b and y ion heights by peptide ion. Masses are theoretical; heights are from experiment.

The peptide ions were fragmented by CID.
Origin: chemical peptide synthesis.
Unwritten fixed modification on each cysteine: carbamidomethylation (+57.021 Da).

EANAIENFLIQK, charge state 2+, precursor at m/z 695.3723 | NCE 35
201.087 1 b2+
275.171 13 y2+
315.130 4 b3+
386.167 11 b4+
388.255 25 y3+
446.250 1 y7++
499.251 16 b5+
501.340 20 y4+
502.792 5 y8++
538.311 1 y9++
595.332 13 y10++
628.294 6 b6+
630.851 1 y11++
648.408 11 y5+
742.337 2 b7+
762.451 30 y6+
889.405 4 b8+
891.493 100 y7+
1002.489 10 b9+
1004.578 39 y8+
1075.615 9 y9+
1115.573 12 b10+
1189.658 3 y10+
1243.632 6 b11+

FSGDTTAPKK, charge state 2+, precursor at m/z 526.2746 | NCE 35
235.108 21 b2+
275.208 5 y2+
292.129 5 b3+
323.200 2 y6++
372.261 32 y3+
407.156 22 b4+
409.224 23 y8++
443.298 21 y4+
452.740 42 y9++
453.222 42 b9++
508.204 100 b5+
544.345 16 y5+
609.251 11 b6+
645.393 32 y6+
680.289 16 b7+
760.420 6 y7+
777.341 3 b8+
817.441 57 y8+
904.473 20 y9+
905.436 17 b9+

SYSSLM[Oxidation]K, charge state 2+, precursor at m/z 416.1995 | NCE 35
147.113 8 y1+
251.103 12 b2+
294.148 19 y2+
338.135 4 b3+
372.683 23 y6++
407.232 100 y3+
425.167 11 b4+
494.264 3 y4+
538.251 14 b5+
581.296 35 y5+
685.286 23 b6+
744.360 1 y6+